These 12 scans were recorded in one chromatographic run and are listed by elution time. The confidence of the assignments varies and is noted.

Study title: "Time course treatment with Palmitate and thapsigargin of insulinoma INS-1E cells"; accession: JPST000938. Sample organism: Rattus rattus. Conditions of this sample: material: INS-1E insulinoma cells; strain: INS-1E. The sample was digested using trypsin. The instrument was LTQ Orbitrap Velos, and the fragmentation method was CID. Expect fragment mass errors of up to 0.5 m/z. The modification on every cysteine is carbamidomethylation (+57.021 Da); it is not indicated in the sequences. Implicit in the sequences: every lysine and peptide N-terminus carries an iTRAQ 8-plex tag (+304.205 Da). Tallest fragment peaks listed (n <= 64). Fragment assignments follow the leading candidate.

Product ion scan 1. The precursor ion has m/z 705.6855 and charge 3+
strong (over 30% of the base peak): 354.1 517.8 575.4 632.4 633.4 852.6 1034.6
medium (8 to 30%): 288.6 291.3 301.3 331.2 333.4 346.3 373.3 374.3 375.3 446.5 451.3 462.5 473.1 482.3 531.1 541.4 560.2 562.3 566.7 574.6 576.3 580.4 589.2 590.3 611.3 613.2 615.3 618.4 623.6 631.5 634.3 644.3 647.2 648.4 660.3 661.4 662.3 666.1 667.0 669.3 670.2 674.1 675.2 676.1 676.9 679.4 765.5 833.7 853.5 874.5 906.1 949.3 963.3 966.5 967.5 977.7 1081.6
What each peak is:
451.3  y1
580.4  y2
765.5  y4
852.6  y5
966.5  y6
1081.6  y7
541.4  y7^2
346.3  b3^2
482.3  b6^2
1034.6  b7
517.8  b7^2
575.4  b8^2
632.4  b9^2
562.3  y2-18
874.5  b5-18
853.5  y5 13C
967.5  y6 13C
First choice: RDDNSAAN[Deamidated]NSANEK
Confidence: 50%
Also possible: RDDNSAANN[Deamidated]SANEK (50%)
Localization is not certain.
Protein match: Eukaryotic translation initiation factor 4 gamma 2 (Eif4g2, A0ABZ3NNC4)

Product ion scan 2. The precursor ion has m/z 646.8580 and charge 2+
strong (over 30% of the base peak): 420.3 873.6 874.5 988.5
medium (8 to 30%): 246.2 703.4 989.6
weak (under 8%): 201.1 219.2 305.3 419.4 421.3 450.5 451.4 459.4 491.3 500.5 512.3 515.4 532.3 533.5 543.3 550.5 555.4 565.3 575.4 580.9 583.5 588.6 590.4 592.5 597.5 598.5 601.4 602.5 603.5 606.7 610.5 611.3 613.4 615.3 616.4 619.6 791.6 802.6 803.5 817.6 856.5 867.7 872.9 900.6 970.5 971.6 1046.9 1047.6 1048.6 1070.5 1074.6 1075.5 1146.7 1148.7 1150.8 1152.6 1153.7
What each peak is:
246.2  y2
703.4  y6
802.6  y7
873.6  y8
420.3  b1
491.3  b2
817.6  b5
1047.6  b7
856.5  y8-17
900.6  b6-18
421.3  b1 13C
803.5  y7 13C
874.5  y8 13C
1048.6  b7 13C
First choice: N[Deamidated]AVLNTEAR
Confidence: 98%
Formula: C47[13C]7H93N16[15N]O19
Protein match: BOS complex subunit NCLN (Ncln, Q5XIA1)

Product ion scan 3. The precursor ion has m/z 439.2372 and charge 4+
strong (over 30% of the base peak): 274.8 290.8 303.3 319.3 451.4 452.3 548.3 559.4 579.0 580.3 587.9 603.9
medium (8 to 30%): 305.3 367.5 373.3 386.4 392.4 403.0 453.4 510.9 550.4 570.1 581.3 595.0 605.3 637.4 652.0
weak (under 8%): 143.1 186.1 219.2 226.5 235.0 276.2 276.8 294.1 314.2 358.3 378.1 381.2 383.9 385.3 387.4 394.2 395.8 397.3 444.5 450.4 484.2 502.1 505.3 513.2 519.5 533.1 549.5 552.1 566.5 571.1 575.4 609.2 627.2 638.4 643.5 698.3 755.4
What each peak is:
451.4  y1
548.3  y2
274.8  y2^2
605.3  y3
303.3  y3^2
395.8  y5^2
510.9  y7^2
559.4  y8^2
587.9  y9^2
652.0  y10^2
452.3  b1
580.3  b2
637.4  b3
603.9  b9^2
550.4  y8-18^2
595.0  b9-18^2
549.5  y2 13C
581.3  b2 13C
638.4  b3 13C
First choice: FQGPDN[Deamidated]GQGPK
Confidence: 95%
Formula: C63[13C]14H120N20[15N]2O24
Protein match: Thioredoxin-like protein 1 (Txnl1, Q920J4)

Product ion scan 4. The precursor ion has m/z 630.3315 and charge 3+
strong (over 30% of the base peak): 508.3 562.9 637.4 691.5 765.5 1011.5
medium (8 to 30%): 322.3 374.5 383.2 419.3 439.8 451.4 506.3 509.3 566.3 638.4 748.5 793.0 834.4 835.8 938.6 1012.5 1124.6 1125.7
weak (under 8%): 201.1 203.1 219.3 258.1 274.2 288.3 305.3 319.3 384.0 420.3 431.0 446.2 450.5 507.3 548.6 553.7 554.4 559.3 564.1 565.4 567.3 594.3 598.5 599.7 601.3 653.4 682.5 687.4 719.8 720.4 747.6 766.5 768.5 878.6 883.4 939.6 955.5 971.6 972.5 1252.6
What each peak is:
451.4  y1
508.3  y2
637.4  y3
319.3  y3^2
765.5  y4
383.2  y4^2
878.6  y5
439.8  y5^2
419.3  b1
566.3  b2
653.4  b3
768.5  b4
883.4  b5
1011.5  b6
506.3  b6^2
1124.6  b7
562.9  b7^2
1252.6  b8
691.5  b9^2
748.5  y4-17
420.3  b1 13C
509.3  y2 13C
567.3  b2 13C
638.4  y3 13C
766.5  y4 13C
1012.5  b6 13C
1125.7  b7 13C
First choice: NFSDN[Deamidated]QLQEGK
Confidence: 95%
Formula: C67[13C]14H129N21[15N]2O28
Protein match: Transgelin-2 (Tagln2, Q5XFX0)

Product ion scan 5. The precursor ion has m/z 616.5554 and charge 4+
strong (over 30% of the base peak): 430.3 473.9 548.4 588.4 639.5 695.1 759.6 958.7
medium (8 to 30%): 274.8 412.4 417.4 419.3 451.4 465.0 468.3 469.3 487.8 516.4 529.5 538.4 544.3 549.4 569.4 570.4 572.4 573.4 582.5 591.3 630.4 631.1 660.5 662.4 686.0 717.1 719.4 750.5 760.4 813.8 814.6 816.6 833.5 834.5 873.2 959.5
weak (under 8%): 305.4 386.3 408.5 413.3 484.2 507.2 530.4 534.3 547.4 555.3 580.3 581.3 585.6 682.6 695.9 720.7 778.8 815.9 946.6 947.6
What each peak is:
451.4  y1
548.4  y2
274.8  y2^2
487.8  y5^2
630.4  y8^2
695.1  y9^2
759.6  y10^2
873.2  y12^2
419.3  b1
534.3  b2
591.3  b3
719.4  b4
833.5  b5
946.6  b6
473.9  b6^2
717.1  b10^2
958.7  b14^2
686.0  y9-18^2
750.5  y10-18^2
660.5  b9^2 or y3-17
549.4  y2 13C
834.5  b5 13C
947.6  b6 13C
First choice: NN[Deamidated]GQNLEEDLGHCEPK
Confidence: 75%
Also possible: N[Deamidated]NGQNLEEDLGHCEPK (25%)
Localization is not certain.
Protein match: GrpE protein homolog 1, mitochondrial (Grpel1, P97576)

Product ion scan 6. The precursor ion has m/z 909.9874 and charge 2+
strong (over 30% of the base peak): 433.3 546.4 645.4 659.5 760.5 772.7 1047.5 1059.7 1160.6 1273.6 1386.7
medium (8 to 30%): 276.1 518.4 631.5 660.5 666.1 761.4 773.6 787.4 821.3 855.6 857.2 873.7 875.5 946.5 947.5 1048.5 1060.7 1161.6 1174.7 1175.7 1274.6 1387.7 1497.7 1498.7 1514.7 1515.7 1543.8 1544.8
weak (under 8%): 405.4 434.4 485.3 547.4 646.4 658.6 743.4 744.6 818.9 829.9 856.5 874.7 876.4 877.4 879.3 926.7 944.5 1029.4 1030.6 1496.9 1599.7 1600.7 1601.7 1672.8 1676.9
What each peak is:
276.1  y2
645.4  y5
760.5  y6
875.5  y7
946.5  y8
1047.5  y9
1160.6  y10
1273.6  y11
1386.7  y12
433.3  b1
546.4  b2
659.5  b3
873.7  b5
944.5  b6
1059.7  b7
1174.7  b8
666.1  b9^2
1543.8  b11
821.3  b12^2
743.4  y6-17
1029.4  y9-18
1030.6  y9-17
855.6  b5-18
926.7  b6-18
405.4  a1
518.4  a2
631.5  a3
744.6  a4
772.7  b4 or b11^2
434.4  b1 13C
547.4  b2 13C
646.4  y5 13C
660.5  b3 13C
761.4  y6 13C
876.4  y7 13C
947.5  y8 13C
1048.5  y9 13C
1060.7  b7 13C
1161.6  y10 13C
1175.7  b8 13C
1274.6  y11 13C
1387.7  y12 13C
1544.8  b11 13C
First choice: QLLLTADDRVNPC
Confidence: 99%
Formula: C70[13C]7H131N22[15N]O25S
Specificity: one end was not made by the enzyme

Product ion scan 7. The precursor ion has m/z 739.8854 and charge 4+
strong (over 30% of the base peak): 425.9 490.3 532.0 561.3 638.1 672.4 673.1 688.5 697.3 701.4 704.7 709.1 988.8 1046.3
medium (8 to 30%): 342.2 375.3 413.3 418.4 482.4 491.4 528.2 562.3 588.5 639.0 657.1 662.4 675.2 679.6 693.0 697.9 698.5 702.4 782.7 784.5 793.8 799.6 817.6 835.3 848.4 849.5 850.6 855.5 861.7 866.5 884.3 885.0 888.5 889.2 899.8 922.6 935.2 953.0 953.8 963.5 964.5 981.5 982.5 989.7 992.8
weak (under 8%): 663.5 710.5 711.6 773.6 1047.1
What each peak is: none
First choice: none found

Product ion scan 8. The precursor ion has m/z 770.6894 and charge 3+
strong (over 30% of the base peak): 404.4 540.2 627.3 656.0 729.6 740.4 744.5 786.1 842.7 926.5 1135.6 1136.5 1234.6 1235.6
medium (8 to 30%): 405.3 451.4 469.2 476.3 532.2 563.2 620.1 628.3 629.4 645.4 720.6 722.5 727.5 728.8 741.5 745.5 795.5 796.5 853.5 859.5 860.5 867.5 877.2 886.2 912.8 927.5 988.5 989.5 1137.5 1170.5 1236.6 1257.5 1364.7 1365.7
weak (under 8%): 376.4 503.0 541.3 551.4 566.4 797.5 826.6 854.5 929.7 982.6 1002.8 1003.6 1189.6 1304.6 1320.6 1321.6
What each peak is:
469.2  y3
540.2  y4
627.3  y5
740.4  y6
853.5  y7
982.6  y8
926.5  b5
1170.5  b7
1257.5  b8
729.6  b10^2
786.1  b11^2
842.7  b12^2
886.2  b13^2
722.5  y6-18
656.0  b9-18^2
720.6  b10-18^2
877.2  b13-18^2
541.3  y4 13C
628.3  y5 13C
741.5  y6 13C
854.5  y7 13C
927.5  b5 13C
First choice: M[Oxidation]EDTEPFSAELLSAM[Dioxidation]MR
Confidence: 60%
Also possible: M[Oxidation]EDTEPFSAELLSAMM[Dioxidation]R (30%)
Localization is not certain.
Protein match: Guanine nucleotide-binding protein G(o) subunit alpha (Gnao1, P59215)

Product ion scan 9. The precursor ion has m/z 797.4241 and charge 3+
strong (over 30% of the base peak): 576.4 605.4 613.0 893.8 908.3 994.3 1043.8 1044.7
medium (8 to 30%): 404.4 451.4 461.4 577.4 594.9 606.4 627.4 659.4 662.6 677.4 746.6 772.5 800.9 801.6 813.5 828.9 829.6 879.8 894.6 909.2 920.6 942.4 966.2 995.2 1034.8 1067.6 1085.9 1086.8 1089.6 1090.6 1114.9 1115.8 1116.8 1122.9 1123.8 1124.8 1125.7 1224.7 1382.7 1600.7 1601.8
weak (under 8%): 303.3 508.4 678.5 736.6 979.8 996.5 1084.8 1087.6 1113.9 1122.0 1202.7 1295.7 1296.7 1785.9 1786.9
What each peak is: none
First choice: no reliable match

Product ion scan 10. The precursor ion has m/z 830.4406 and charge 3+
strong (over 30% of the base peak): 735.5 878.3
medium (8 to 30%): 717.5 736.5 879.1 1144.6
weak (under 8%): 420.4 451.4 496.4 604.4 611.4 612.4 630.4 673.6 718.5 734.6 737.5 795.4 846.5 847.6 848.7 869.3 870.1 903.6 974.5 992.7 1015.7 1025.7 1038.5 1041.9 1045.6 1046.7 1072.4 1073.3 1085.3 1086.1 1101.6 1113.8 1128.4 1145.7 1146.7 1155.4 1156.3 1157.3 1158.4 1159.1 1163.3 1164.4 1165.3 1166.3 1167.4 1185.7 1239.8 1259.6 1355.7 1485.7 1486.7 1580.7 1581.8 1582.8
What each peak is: none
First choice: no confident match

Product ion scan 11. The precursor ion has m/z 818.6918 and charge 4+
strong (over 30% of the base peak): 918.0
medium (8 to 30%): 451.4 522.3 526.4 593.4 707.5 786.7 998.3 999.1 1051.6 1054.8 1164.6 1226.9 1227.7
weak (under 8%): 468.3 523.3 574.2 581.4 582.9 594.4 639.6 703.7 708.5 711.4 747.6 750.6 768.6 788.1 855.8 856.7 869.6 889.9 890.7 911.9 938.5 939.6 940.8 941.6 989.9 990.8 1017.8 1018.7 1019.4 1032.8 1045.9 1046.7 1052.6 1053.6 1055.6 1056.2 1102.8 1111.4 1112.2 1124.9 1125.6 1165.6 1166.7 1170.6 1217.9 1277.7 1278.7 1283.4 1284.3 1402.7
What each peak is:
451.4  y1
522.3  y2
593.4  y3
707.5  y4
711.4  y10^2
889.9  y13^2
998.3  y15^2
1054.8  y16^2
468.3  b1
581.4  b2
938.5  b5
1051.6  b6
526.4  b6^2
1164.6  b7
1277.7  b8
869.6  b12^2
1226.9  b18^2
523.3  y2 13C
594.4  y3 13C
708.5  y4 13C
939.6  b5 13C
1052.6  b6 13C
1165.6  b7 13C
1278.7  b8 13C
First choice: YINENLIIN[Deamidated]TDELGRDCLINAAK
Confidence: 80%

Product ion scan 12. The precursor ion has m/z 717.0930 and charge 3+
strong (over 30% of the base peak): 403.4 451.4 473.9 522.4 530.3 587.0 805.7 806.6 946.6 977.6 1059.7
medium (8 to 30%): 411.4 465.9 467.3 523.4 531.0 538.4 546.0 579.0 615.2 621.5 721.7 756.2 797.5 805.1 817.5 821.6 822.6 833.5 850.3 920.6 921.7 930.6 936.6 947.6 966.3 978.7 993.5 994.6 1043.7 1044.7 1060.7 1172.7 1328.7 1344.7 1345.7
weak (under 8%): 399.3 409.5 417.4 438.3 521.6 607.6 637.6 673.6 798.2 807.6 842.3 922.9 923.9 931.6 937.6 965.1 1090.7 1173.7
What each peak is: none
First choice: unidentified